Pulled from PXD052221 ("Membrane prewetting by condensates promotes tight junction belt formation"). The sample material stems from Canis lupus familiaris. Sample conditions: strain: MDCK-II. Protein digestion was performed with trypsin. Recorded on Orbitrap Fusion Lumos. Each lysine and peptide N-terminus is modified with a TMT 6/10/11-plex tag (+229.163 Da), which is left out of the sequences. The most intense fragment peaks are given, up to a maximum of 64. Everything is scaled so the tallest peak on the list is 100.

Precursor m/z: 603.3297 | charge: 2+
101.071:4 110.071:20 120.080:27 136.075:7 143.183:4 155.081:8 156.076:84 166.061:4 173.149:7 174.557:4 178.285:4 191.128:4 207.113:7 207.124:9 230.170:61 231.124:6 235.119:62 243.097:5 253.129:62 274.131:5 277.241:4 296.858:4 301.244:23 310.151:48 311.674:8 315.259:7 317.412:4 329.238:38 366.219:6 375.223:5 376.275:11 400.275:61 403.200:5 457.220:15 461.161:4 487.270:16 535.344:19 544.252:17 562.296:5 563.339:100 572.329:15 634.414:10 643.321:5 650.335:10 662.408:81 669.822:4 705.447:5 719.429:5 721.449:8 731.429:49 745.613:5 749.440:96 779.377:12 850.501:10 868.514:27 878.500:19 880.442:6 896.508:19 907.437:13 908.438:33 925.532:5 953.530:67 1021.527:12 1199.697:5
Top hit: VAYVSFGPH, confident
Calculated mass: 1204.6443 Da
Error: +0.4 ppm
Share of listed intensity explained: 79%
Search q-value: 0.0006
Specificity: one end was not made by the enzyme
Peak annotations: imm(H) = 110.071 | imm(F) = 120.080 | imm(Y) = 136.075 | int. GP = 155.081 | y1 = 156.076 | whole tag = 230.170 | y2-H2O = 235.119 | y2 = 253.129 | a1 = 301.244 | y3 = 310.151 | b1 = 329.238 | b2 = 400.275 | y4 = 457.220 | a3 = 535.344 | y5 = 544.252 | b3 = 563.339 | a4 = 634.414 | y6 = 643.321 | b4 = 662.408 | a5 = 721.449 | b5-H2O = 731.429 | b5 = 749.440 | a6 = 868.514 | b6-H2O = 878.500 | b6 = 896.508 | a7 = 925.532 | b7 = 953.530